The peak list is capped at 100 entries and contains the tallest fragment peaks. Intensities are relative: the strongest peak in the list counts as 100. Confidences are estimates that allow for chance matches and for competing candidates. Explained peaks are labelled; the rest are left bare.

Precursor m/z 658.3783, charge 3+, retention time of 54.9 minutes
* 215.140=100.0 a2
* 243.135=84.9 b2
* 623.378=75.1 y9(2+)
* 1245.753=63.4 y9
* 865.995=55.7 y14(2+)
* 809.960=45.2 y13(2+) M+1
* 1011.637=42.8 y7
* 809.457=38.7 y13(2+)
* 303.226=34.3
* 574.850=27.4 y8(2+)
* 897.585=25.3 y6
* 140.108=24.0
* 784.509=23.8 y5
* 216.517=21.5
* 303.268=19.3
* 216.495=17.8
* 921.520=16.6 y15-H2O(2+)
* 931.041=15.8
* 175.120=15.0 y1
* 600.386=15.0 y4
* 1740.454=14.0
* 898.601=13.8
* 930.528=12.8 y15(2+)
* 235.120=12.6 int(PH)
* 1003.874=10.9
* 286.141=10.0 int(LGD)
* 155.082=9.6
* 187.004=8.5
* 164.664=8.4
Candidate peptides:
1. IELGDVTPHNIK[Propionyl]QLK[Propionyl]R | 90%
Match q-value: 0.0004; Protein match: N-alpha-acetyltransferase 50 (NAA50, Q9GZZ1); Neutral mass: 1972.113 Da; Order not shown by the fragments: G4-T7, Q13-K15

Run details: The sample derives from Homo sapiens. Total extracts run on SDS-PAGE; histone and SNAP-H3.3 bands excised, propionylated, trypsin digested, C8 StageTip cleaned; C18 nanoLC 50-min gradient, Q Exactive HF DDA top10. The sample: run type: blank. Digestion enzyme: trypsin. The fragmentation method was HCD, and the measurements were made on Q Exactive HF.